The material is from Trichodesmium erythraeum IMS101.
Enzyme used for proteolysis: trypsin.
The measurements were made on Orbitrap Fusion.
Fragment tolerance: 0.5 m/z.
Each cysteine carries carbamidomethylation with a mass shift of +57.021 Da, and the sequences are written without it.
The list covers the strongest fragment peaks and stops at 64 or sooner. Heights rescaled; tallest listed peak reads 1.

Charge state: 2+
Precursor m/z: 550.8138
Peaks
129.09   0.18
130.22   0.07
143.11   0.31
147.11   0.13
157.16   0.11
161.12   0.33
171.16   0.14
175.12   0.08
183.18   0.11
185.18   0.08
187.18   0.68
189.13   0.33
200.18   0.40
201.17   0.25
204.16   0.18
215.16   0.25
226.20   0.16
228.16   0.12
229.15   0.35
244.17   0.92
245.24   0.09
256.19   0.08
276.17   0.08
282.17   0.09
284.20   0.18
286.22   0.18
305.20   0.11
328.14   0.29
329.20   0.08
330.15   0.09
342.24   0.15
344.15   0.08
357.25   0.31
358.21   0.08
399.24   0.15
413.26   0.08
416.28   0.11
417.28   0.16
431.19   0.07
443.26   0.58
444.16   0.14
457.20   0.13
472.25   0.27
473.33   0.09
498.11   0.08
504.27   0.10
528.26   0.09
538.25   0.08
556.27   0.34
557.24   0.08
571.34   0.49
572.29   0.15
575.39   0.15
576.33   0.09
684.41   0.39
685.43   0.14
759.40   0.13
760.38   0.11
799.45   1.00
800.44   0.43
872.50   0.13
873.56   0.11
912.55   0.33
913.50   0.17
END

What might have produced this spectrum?
STIDIVDLPK, probability 99%

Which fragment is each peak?
129.09  y1-H2O
147.11  y1
161.12  a2
171.16  b2-H2O
189.13  b2
226.20  y2-H2O
244.17  y2
284.20  b3-H2O
286.22  y5++
357.25  y3
358.21  y3 iso1
399.24  b4-H2O
417.28  b4
472.25  y4
473.33  y4 iso1
571.34  y5
572.29  y5 iso1
684.41  y6
685.43  y6 iso1
799.45  y7
800.44  y7 iso1
912.55  y8
913.50  y8 iso1